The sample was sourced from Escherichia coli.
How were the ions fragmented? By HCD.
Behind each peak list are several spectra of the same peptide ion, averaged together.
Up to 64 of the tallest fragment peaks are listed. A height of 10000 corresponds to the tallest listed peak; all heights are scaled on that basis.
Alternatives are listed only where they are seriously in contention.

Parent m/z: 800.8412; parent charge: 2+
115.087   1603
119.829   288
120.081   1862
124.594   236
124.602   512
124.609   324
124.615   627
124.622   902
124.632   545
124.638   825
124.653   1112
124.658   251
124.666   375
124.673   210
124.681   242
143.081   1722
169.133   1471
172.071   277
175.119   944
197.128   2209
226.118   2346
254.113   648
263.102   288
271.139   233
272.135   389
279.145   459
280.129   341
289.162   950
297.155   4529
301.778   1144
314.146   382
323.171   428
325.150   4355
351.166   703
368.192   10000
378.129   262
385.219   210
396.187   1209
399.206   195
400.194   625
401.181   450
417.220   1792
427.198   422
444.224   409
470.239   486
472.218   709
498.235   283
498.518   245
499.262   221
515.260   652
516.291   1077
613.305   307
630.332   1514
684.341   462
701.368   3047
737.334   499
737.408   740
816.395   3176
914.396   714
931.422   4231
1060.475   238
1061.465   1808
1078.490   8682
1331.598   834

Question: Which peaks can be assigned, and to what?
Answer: 115.087 = a2 | 120.081 = imm F | 143.081 = b2 | 175.119 = y1 | 272.135 = y2-NH3 | 289.162 = y2 | 314.146 = b4 | 396.187 = b5-NH3 | 399.206 = y3-H2O | 400.194 = y3-NH3 | 417.220 = y3 | 472.218 = y8-H3PO4++ | 499.262 = y4-NH3 | 516.291 = y4 | 613.305 = y5-NH3 | 630.332 = y5

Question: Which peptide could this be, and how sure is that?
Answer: AANGVFDDT[+79.9663]NVQNR
Estimated confidence: 98%

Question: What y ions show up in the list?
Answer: y1, y2, y3, y4 and y5.